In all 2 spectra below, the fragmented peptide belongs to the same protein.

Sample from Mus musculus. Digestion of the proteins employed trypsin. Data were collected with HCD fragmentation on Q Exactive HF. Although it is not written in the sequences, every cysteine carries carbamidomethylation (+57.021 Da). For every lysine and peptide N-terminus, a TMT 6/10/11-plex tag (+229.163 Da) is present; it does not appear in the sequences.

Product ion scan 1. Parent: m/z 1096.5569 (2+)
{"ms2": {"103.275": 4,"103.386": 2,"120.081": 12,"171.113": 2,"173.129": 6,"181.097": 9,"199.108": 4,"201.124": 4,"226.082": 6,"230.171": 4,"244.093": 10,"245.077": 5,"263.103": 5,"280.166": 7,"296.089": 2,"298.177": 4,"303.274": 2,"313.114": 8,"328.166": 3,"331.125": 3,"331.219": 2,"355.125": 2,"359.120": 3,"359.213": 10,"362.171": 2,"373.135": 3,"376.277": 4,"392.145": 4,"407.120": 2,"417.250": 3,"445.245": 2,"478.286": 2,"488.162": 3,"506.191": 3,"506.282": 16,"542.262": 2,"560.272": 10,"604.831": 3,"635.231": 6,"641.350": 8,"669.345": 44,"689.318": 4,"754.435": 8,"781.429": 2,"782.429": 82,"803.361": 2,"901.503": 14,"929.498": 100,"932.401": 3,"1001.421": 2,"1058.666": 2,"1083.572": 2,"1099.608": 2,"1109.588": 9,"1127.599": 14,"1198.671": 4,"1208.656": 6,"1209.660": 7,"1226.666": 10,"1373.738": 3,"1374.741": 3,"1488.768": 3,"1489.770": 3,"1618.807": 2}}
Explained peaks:
120.08	imm. F
171.11	int PT-CO
173.13	int TV-CO
181.10	int PT-H2O
199.11	int PT
201.12	int TV
226.08	int EN-H2O
230.17	tag ion
244.09	int EN
245.08	int DE
263.10	int FD
280.17	int PTV-H2O
298.18	int PTV
313.11	int NES-H2O
331.13	int NES
331.22	a1+
355.13	int ENE-H2O
359.12	int DEN
359.21	b1+
362.17	int VFD
373.14	int ENE
392.15	int FDE
445.25	int FPTV
478.29	a2+
488.16	int DENE
506.19	int FDEN
506.28	b2+
560.27	int PTVFD
641.35	a3+
669.35	b3+
689.32	int PTVFDE
754.44	a4+
782.43	b4+
901.50	a5+
929.50	b5+
1099.61	a7+
1109.59	b7-H2O+
1127.60	b7+
1198.67	a8+
1208.66	b8-H2O+
1209.66	b8-H2O+ iso1
1226.67	b8+
1373.74	b9+
1374.74	b9+ iso1
1488.77	b10+
1489.77	b10+ iso1
Peptide call: EFYLFPTVFDENESLL - confident

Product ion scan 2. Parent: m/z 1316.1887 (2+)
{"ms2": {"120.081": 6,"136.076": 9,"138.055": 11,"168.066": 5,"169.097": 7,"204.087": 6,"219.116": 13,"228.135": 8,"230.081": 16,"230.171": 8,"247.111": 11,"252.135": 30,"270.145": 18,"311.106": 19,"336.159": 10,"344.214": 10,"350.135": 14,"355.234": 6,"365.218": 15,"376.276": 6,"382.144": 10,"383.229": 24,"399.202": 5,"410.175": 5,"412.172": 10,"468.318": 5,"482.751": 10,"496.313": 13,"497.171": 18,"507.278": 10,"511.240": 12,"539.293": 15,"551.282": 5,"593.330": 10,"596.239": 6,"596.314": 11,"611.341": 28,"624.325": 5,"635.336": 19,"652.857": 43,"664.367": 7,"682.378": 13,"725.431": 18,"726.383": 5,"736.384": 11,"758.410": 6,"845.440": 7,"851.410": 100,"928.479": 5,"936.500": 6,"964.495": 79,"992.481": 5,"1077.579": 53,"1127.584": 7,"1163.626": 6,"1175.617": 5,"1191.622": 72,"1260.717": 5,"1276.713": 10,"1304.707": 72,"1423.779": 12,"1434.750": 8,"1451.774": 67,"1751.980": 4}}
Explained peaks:
120.08	imm. F
136.08	imm. Y
169.10	int PA
219.12	int M[Oxidation]V-CO
228.14	int IN
230.17	tag ion
247.11	int M[Oxidation]V
252.14	int PAT-H2O
270.15	int PAT
311.11	int YM[Oxidation]
336.16	y3+
344.21	b1+
350.14	int DAY
382.14	int AYM[Oxidation]
383.23	int PATL
410.18	int YM[Oxidation]V
496.31	int PATLI
497.17	int DAYM[Oxidation]
507.28	b2+
611.34	int PATLID
635.34	b3+
736.38	b4+
851.41	b5+
936.50	a6+
964.50	b6+
1077.58	b7+
1163.63	a8+
1191.62	b8+
1276.71	a9+
1304.71	b9+
1423.78	a10+
1434.75	b10-NH3+
1451.77	b10+
Peptide call: NYQTDIINLFPATLIDAYM[Oxidation]VA - confident

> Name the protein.
Ceruloplasmin (Cp, Q61147).

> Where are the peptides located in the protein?
NYQTDIINLFPATLIDAYMVA (307-327), EFYLFPTVFDENESLL (572-587).

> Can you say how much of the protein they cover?
3% of the sequence (37 out of 1061 residues).